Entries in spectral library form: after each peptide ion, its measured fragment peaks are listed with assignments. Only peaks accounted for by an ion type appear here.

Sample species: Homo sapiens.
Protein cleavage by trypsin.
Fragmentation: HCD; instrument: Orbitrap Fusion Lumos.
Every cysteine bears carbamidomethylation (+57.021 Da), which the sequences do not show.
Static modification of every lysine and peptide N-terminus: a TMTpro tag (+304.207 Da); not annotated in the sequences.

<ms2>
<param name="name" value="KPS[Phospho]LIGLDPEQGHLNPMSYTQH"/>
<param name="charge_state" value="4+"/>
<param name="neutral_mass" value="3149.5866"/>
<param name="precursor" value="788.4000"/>
<mass_to_charge>110.07 156.08 267.11 369.26 508.84 565.38 707.95 737.52 756.94 763.42 763.91 764.16 764.41 819.87 821.00 863.37 885.02 913.53 977.41 1090.49</mass_to_charge>
<relInt>55 100 21 60 16 16 98 19 49 22 27 50 33 33 15 46 14 24 28 18</relInt>
<annotation>"imm. H" "y1+" "y2-NH3+" "b1++" "b4-H3PO4++" "b5-H3PO4++" "b8-H3PO4++" "b1+" "b8++" "b15+++" "parent-H3PO4++++" "parent-H3PO4++++ M+1" "parent-H3PO4++++ M+2" "y14++" "b10-H3PO4++" "y7+" "b11-H3PO4++" "b12-H3PO4++" "y8+" "y9+"</annotation>
</ms2>
Chance of being right: 0.99

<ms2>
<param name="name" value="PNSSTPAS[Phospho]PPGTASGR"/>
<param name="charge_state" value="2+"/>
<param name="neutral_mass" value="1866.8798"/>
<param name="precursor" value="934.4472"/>
<mass_to_charge>175.12 232.14 305.21 319.17 390.21 516.31 548.28 603.34 645.33 690.37 724.37 725.36 742.38 763.43 773.41 791.42 811.40 885.46 925.44 959.51 979.49 1028.53 1077.47 1080.54 1167.57 1254.60</mass_to_charge>
<relInt>2 1 2 1 1 3 1 3 2 5 4 3 57 2 4 14 2 100 3 2 11 28 2 3 3 2</relInt>
<annotation>"y1+" "y2+" "cleaved tag" "y3+" "y4+" "b2+" "y6+" "b3+" "y7+" "b4+" "y8-H2O+" "y8-NH3+" "y8+" "a5+" "b5-H2O+" "b5+" "y9-H3PO4+" "parent-H3PO4++" "parent-H2O++" "b7+" "y11-H3PO4+" "b8-H3PO4+" "y11+" "y12-H3PO4+" "y13-H3PO4+" "y14-H3PO4+"</annotation>
</ms2>
Chance of being right: 0.99

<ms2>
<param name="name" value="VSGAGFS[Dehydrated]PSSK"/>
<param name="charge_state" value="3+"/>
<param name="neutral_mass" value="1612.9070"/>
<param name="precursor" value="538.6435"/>
<mass_to_charge>120.08 139.09 167.08 185.09 254.11 305.21 314.15 361.72 376.29 387.23 396.23 404.28 451.32 469.77 473.30 491.31 520.34 530.32 532.64 532.97 548.34 591.38 607.37 619.37 625.38 648.40 658.38 676.39 722.43 795.47 823.46 938.52 995.54 1210.63</mass_to_charge>
<relInt>37 10 28 3 8 13 4 4 7 5 16 26 45 17 3 8 4 4 8 12 35 19 6 58 100 4 3 92 6 5 5 5 3 4</relInt>
<annotation>"imm. F" "int. S[Dehydrated]P-CO" "int. S[Dehydrated]P" "int. PS" "int. S[Dehydrated]PS" "cleaved tag" "int. FS[Dehydrated]P" "y4++" "a1+" "y5-H2O++" "y5++" "b1+" "y1+" "y6++" "b2-H2O+" "b2+" "a3+" "b3-H2O+" "parent-H2O+++" "parent-H2O+++ M+1" "b3+" "a4+" "y3-H2O+" "b4+" "y3+" "a5+" "b5-H2O+" "b5+" "y4+" "a6+" "b6+" "y6+" "y7+" "y10+"</annotation>
</ms2>
Chance of being right: 0.90